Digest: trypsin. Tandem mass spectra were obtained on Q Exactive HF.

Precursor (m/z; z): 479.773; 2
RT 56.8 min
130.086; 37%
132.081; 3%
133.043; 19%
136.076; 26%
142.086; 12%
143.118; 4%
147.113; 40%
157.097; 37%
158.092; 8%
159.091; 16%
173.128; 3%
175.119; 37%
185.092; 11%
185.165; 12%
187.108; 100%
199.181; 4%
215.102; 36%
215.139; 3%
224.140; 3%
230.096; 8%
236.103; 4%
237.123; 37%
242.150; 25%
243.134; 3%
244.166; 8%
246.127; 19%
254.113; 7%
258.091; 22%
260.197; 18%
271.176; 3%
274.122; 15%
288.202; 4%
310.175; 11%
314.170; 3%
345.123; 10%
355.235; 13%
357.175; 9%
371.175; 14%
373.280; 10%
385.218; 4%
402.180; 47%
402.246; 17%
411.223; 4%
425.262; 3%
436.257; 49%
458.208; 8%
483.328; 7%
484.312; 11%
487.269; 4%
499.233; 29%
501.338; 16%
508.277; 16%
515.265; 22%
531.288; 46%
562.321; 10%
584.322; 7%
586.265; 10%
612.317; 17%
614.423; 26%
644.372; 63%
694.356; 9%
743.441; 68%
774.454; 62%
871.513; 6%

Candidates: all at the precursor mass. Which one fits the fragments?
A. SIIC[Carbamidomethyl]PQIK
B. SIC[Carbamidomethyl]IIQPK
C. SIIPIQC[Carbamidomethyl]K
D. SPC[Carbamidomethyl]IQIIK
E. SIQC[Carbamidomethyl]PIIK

The peptide is SPC[Carbamidomethyl]IQIIK (D). Totals of matched b and y ions: 4 for A, 4 for B, 3 for C, 12 for D and 6 for E.

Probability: 0.99
Assigned peaks: {"130.086": "y1-NH3", "133.043": "C(cam) immonium", "147.113": "y1", "157.097": "a2", "185.092": "b2", "260.197": "y2", "345.123": "b3", "355.235": "internal IQI", "371.175": "internal PC[Carbamidomethyl]I", "373.280": "y3", "402.180": "internal C[Carbamidomethyl]IQ", "436.257": "y7++", "458.208": "b4", "483.328": "y4-H2O", "484.312": "y4-NH3", "499.233": "internal PC[Carbamidomethyl]IQ", "501.338": "y4", "515.265": "internal C[Carbamidomethyl]IQI", "586.265": "b5", "612.317": "internal PC[Carbamidomethyl]IQI", "614.423": "y5", "774.454": "y6", "871.513": "y7"}